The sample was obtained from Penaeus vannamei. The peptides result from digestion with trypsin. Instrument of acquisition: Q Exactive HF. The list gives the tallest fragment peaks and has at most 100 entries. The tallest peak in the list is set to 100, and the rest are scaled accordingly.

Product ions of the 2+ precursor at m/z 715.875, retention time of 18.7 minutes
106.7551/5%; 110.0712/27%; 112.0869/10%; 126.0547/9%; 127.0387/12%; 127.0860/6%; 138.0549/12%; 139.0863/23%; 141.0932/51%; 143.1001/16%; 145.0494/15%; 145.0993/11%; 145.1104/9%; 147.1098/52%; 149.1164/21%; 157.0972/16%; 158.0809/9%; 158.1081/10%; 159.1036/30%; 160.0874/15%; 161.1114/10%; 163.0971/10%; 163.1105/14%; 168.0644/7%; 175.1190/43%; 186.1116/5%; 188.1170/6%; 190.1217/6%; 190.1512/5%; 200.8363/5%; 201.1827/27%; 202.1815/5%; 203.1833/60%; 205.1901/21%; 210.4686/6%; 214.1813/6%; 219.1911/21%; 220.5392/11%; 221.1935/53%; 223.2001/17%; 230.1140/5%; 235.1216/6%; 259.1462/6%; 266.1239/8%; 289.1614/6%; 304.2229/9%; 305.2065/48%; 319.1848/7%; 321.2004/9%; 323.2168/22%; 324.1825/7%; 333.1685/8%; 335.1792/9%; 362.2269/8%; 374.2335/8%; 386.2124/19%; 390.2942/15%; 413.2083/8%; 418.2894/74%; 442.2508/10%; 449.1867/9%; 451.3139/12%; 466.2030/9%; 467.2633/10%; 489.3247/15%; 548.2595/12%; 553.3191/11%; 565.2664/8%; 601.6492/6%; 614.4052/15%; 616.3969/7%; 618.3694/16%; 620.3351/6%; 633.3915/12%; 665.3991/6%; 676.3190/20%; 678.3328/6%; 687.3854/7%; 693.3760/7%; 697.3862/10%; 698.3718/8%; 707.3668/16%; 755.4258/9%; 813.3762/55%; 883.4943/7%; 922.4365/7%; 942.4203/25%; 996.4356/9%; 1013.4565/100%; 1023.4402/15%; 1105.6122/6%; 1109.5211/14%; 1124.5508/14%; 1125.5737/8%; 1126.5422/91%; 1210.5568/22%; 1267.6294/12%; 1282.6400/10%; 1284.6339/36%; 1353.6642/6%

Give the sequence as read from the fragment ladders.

The neutral mass is 1429.735 Da for the 2+ precursor at m/z 715.875.

y series, C-terminal end first, starting from the mass of water plus a proton (19.018):
y1 175.1190: +156.1012 = R
y2 289.1614: +114.0424 = N
y3 449.1867: +160.0253 = C(+57.02)
y4 548.2595: +99.0728 = V
y5 676.3190: +128.0595 = Q
y6 813.3762: +137.0572 = H
y7 942.4203: +129.0441 = E
y8 1013.4565: +71.0362 = A
Last y -> MH+ (whole peptide): 417.29 = L/I with the terminal +304.21

b series, read from the N-terminus, beginning at a proton (1.007):
b1 418.2894: +417.2821 = L/I with the terminal +304.21
b2 489.3247: +71.0353 = A
b3 618.3694: +129.0447 = E
b4 755.4258: +137.0564 = H
b5 883.4943: +128.0685 = Q

The peptide comes out as [iTRAQ8plex]-IAEHQVC[Carbamidomethyl]NR, calculated mass 1429.740 Da. Note that the steps do not separate L from I.

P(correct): 99%
Assigned peaks:
* 1013.4565 = y8+
* 418.2894 = b1+
* 813.3762 = y6+
* 175.1190 = y1+
* 110.0712 = imm. H
* 942.4203 = y7+
* 676.3190 = y5+
* 707.3668 = prec-NH3++
* 618.3694 = b3+
* 489.3247 = b2+
* 390.2942 = a1+
* 548.2595 = y4+
* 442.2508 = b5++
* 112.0869 = imm. R-NH3
* 466.2030 = internal AEHQ
* 996.4356 = y8-NH3+
* 755.4258 = b4+
* 449.1867 = y3+
* 266.1239 = y4-NH3++
* 1125.5737 = b7-NH3+
* 883.4943 = b5+
* 289.1614 = y2+